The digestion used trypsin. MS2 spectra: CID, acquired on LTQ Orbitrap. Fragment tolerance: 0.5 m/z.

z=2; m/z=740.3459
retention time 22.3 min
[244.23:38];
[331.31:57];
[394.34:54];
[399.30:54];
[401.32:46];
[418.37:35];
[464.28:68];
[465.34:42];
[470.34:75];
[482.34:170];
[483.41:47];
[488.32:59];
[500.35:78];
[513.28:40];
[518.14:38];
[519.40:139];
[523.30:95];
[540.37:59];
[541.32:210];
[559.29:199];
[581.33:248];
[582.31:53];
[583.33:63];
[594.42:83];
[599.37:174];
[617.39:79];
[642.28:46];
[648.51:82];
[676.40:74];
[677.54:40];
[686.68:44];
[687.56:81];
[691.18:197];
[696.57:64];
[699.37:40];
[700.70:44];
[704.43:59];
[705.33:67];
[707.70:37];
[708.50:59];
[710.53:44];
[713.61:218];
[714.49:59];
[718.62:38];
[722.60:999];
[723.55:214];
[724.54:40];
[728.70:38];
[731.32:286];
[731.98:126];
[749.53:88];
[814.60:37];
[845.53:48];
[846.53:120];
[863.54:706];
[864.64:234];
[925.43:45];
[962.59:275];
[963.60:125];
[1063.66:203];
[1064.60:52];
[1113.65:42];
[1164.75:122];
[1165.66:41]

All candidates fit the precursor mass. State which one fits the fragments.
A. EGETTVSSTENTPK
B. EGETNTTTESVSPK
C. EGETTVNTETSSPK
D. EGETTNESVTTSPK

C fits best.

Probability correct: 99%
Peak annotations:
- y2, 244.23
- y3, 331.31
- y4, 418.37
- y5, 519.40
- y6, 648.51
- y7, 749.53
- y8, 863.54
- y9, 962.59
- y10, 1063.66
- y11, 1164.75
- b6, 617.39
- y4-NH3, 401.32
- y8-H2O, 845.53
- y8-NH3, 846.53
- b4-H2O, 399.30
- b5-H2O, 500.35
- b6-H2O, 599.37
- b8-H2O, 814.60
- y8 iso1, 864.64
- y9 iso1, 963.60
- y10 iso1, 1064.60
- y11 iso1, 1165.66